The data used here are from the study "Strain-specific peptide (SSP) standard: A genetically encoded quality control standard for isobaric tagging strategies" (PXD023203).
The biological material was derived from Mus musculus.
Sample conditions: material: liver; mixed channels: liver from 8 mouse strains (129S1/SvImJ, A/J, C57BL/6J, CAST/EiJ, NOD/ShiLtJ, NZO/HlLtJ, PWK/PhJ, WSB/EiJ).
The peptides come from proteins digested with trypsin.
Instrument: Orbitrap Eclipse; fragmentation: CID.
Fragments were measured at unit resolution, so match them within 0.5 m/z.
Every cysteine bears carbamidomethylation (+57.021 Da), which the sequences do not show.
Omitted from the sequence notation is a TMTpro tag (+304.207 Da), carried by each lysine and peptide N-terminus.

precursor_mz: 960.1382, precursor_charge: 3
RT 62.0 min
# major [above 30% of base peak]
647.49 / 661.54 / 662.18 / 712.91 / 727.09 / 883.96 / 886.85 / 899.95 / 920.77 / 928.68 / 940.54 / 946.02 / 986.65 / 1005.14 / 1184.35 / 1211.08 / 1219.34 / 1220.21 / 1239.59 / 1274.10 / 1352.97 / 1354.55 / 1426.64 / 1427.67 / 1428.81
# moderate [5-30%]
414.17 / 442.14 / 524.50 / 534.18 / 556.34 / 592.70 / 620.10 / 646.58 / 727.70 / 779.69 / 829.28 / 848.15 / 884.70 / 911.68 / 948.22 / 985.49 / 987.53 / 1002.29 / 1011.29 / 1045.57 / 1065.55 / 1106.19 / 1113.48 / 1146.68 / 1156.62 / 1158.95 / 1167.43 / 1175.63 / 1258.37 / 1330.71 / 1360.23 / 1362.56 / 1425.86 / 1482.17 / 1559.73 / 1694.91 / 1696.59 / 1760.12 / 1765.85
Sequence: HPEMADQAHMPYTNAVIHEVQR [90%]
Modifications: only the fixed ones
Chemical formula: C118[13C]7H193N35[15N]2O37S2
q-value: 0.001
Precursor neutral mass: 2877.393 Da
Order not fixed by the main ion series: P2-A5, P11-T13, N14-Q21
Fragment assignments:
1065.55 y9
1426.64 y12
779.69 y13^2
1694.91 y14
1765.85 y15
1005.14 y17^2
1219.34 y21^2
442.14 b1
985.49 b6
1113.48 b7
1184.35 b8
592.70 b8^2
661.54 b9^2
727.09 b10^2
1352.97 b21^2
414.17 a1
1156.62 a8
848.15 y14^2 or b12-H2O^2
1106.19 y19^2 or b17^2